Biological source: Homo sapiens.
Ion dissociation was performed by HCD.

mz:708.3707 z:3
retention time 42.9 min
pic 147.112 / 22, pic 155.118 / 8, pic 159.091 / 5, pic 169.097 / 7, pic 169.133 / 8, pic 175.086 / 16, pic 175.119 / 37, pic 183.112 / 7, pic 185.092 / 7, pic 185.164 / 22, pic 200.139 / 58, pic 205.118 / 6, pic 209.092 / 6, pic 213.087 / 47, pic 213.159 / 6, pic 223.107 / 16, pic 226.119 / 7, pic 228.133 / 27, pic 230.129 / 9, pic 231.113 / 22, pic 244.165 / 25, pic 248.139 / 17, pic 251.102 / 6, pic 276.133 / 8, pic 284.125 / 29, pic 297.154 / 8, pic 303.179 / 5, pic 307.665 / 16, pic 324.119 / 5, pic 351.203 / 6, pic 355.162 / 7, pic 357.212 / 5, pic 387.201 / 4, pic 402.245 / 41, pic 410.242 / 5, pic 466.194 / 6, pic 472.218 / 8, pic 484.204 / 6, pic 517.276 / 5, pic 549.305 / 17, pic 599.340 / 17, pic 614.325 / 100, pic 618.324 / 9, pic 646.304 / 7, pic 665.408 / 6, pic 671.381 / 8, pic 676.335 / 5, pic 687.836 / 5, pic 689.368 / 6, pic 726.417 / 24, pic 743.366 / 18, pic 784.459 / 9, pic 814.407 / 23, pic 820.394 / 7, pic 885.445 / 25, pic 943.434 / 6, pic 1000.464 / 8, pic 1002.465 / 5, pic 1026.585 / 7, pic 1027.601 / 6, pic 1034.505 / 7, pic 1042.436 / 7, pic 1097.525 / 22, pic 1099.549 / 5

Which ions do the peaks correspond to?
y1 +R = 175.119, y2 +Q = 303.179, y3 +V = 402.245, y4 +D = 517.276, y5 +P = 614.325, y5²⁺ = 307.665, y6 +E = 743.366, y7 +A = 814.407, y8 +A = 885.445, y9 +D = 1000.464, y10 +P = 1097.525, b2 +NL = 228.133, b6 = 671.381, b7 +I = 784.459, b9 +LE = 1026.585, b3-H2O = 297.154, b4-H2O = 410.242, a2 = 200.139, int PD-CO = 185.092, int PD = 213.087, int PDA = 284.125, int PDAA = 355.162, int IKD = 357.212, int PDAAE = 484.204

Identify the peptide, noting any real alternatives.
NLSIKDILEPDAAEPDVQR
Probability correct: 0.99
Alternative assignments: none

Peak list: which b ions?
b2, b6, b7 and b9.